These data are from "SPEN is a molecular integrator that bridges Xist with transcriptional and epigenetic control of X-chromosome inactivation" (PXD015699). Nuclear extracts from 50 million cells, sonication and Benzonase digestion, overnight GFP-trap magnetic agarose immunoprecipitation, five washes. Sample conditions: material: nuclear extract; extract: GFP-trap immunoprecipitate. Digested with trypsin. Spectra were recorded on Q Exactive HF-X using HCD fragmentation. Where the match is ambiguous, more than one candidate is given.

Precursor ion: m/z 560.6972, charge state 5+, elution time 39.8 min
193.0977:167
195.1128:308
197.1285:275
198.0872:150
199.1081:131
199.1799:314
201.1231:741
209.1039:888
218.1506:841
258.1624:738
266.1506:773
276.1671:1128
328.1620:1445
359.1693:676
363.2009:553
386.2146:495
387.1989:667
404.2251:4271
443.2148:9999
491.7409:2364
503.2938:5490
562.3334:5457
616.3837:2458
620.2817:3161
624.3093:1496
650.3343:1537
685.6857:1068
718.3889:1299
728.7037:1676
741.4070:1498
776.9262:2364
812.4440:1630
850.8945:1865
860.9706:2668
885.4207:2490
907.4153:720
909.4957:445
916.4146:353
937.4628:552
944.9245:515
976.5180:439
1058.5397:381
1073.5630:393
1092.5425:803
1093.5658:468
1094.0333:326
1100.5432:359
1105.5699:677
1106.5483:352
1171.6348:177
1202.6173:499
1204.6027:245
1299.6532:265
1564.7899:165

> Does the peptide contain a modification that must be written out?
Nope.

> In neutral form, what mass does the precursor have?
The neutral mass is 2798.450 Da, from (m/z − 1.00728) × 5.

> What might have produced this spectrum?
#1 HAHHHPPAPPPAAGPRLPSEELVQTR - near certain, 99%

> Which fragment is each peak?
* 276.1671 = y2
* 404.2251 = y3
* 503.2938 = y4
* 616.3837 = y5
* 1058.5397 = y9
* 1171.6348 = y10
* 741.4070 = y13++
* 776.9262 = y14++
* 812.4440 = y15++
* 860.9706 = y16++
* 909.4957 = y17++
* 209.1039 = b2
* 620.2817 = b5
* 359.1693 = b6++
* 885.4207 = b8
* 443.2148 = b8++
* 491.7409 = b9++
* 328.1620 = b9+++
* 624.3093 = b12++
* 685.6857 = b20+++
* 1092.5425 = b21++
* 728.7037 = b21+++
* 386.2146 = y3-H2O
* 387.1989 = y3-NH3
* 195.1128 = int. PP
* 266.1506 = int. PPA
* 363.2009 = int. PPAP

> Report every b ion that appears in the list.
b2, b5, b6, b8, b9, b12, b20 and b21.

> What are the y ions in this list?
y2, y3, y4, y5, y9, y10, y13, y14, y15, y16 and y17.

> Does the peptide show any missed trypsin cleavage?
1; cleavage was missed after R16.